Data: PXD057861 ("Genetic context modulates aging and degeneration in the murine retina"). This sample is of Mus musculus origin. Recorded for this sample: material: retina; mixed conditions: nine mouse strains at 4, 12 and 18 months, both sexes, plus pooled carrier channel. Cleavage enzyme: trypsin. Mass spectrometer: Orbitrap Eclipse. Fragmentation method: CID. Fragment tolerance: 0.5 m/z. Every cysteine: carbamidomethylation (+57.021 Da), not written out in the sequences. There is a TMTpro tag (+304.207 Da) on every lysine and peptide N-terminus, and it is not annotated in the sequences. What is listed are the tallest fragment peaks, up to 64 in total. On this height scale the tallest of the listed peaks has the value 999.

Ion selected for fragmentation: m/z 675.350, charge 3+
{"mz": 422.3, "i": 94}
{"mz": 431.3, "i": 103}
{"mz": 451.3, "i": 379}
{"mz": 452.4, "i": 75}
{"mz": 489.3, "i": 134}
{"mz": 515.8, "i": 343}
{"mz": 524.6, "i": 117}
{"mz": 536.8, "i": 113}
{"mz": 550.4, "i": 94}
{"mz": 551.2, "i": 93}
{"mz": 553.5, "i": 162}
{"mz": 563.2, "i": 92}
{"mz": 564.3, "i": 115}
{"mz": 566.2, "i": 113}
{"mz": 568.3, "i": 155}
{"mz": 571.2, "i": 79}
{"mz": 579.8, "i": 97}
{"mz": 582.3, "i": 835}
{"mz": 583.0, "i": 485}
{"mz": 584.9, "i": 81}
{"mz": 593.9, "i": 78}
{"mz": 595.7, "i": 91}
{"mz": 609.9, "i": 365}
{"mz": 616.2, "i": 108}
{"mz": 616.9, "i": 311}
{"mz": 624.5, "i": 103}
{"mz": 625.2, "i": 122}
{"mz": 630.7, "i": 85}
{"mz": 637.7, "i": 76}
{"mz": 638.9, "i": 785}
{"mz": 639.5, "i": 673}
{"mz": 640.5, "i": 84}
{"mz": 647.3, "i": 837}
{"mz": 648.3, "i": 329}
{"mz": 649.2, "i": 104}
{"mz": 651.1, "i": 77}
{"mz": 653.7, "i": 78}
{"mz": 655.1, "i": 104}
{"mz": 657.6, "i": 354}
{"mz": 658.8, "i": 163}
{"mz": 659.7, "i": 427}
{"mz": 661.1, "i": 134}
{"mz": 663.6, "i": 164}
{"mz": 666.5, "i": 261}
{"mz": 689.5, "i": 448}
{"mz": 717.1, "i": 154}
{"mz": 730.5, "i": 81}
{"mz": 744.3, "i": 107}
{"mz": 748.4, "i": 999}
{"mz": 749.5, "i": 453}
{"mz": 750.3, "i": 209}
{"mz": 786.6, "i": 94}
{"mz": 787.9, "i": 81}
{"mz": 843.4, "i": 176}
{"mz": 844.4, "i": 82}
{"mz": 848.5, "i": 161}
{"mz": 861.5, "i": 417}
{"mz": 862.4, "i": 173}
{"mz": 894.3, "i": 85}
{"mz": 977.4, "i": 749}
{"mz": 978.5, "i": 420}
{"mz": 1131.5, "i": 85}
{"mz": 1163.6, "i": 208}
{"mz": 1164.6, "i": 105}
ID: EELGDEWLTPDLFR (high)
Calculated mass: 2023.0223 Da; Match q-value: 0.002; Protein: Deoxyribose-phosphate aldolase (Dera, Q91YP3); Location: 274-287; Organism: Mus musculus; Precursor neutral mass: 2023.028 Da
What each peak is: y7²⁺ (431.3), y8²⁺ (524.6), y4 (550.4), b2 (563.2), b7²⁺ (582.3), b8²⁺ (638.9), y5 (647.3), b9²⁺ (689.5), y6 (748.4), y6 iso1 (749.5), b11-H2O²⁺ (786.6), b5 (848.5), y7 (861.5), y7 iso1 (862.4), b6 (977.4), b6 iso1 (978.5), b7 (1163.6), b7 iso1 (1164.6)